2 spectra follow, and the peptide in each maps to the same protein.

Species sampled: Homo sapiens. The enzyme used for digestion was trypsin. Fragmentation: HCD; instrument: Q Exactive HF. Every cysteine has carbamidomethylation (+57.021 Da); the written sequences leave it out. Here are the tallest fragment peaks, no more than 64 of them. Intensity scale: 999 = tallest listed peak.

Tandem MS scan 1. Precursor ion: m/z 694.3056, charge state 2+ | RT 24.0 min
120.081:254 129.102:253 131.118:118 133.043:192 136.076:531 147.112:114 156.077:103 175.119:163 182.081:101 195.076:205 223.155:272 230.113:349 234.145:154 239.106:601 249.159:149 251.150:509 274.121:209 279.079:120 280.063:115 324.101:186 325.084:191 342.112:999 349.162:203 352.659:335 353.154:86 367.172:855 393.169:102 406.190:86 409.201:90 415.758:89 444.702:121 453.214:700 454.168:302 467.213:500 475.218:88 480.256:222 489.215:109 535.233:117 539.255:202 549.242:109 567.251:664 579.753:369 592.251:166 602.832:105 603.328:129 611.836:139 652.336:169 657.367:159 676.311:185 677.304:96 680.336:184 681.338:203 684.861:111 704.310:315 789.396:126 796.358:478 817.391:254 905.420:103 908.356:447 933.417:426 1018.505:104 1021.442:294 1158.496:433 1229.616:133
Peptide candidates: {"TQHLSNDHICY": 0.99}
Peak identities:
120.081 254 unknown
129.102 253 unknown
131.118 118 unknown
133.043 192 immonium C(cam)
136.076 531 immonium Y
147.112 114 unknown
156.077 103 unknown
175.119 163 unknown
182.081 101 y1
195.076 205 unknown
223.155 272 HL-CO internal
230.113 349 b2
234.145 154 unknown
239.106 601 unknown
249.159 149 unknown
251.150 509 HL internal
274.121 209 IC internal
279.079 120 unknown
280.063 115 unknown
324.101 186 y2-H2O
325.084 191 unknown
342.112 999 y2
349.162 203 b3-H2O
352.659 335 unknown
353.154 86 unknown
367.172 855 b3
393.169 102 unknown
406.190 86 unknown
409.201 90 unknown
415.758 89 unknown
444.702 121 unknown
453.214 700 unknown
454.168 302 SNDH internal
467.213 500 b8++
475.218 88 unknown
480.256 222 b4
489.215 109 unknown
535.233 117 unknown
539.255 202 unknown
549.242 109 unknown
567.251 664 unknown
579.753 369 y9++
592.251 166 y4
602.832 105 unknown
603.328 129 unknown
611.836 139 unknown
652.336 169 unknown
657.367 159 unknown
676.311 185 unknown
677.304 96 unknown
680.336 184 unknown
681.338 203 b6
684.861 111 unknown
704.310 315 unknown
789.396 126 unknown
796.358 478 b7
817.391 254 unknown
905.420 103 a8
908.356 447 y7
933.417 426 b8
1018.505 104 unknown
1021.442 294 y8
1158.496 433 y9
1229.616 133 unknown

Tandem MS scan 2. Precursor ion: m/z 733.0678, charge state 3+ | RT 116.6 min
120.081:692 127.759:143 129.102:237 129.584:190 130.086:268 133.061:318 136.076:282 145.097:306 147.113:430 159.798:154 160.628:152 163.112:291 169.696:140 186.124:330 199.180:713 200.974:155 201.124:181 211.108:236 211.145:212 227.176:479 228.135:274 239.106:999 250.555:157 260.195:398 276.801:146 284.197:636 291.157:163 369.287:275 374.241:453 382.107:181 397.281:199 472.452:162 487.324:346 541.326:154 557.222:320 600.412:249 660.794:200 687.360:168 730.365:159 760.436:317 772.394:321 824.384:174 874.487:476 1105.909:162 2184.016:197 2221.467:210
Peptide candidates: {"ILGILGSPSQEDLNCIINLK": 0.99}
Peak identities:
120.081 692 unknown
127.759 143 unknown
129.102 237 y1-H2O
129.584 190 unknown
130.086 268 y1-NH3
133.061 318 unknown
136.076 282 unknown
145.097 306 unknown
147.113 430 y1
159.798 154 unknown
160.628 152 unknown
163.112 291 unknown
169.696 140 unknown
186.124 330 unknown
199.180 713 a2
200.974 155 unknown
201.124 181 unknown
211.108 236 unknown
211.145 212 unknown
227.176 479 b2
228.135 274 unknown
239.106 999 unknown
250.555 157 unknown
260.195 398 y2
276.801 146 unknown
284.197 636 b3
291.157 163 unknown
369.287 275 a4
374.241 453 y3
382.107 181 unknown
397.281 199 b4
472.452 162 unknown
487.324 346 y4
541.326 154 unknown
557.222 320 PSQED internal
600.412 249 y5
660.794 200 unknown
687.360 168 unknown
730.365 159 unknown
760.436 317 y6
772.394 321 y13++
824.384 174 unknown
874.487 476 y7
1105.909 162 unknown
2184.016 197 unknown
2221.467 210 unknown

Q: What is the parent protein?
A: Mitogen-activated protein kinase 1 (MAPK1, P28482).

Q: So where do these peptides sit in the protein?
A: TQHLSNDHICY (118-128), ILGILGSPSQEDLNCIINLK (240-259).

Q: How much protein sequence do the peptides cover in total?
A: Of the 360 residues in the protein, the peptides cover 31, or 9%.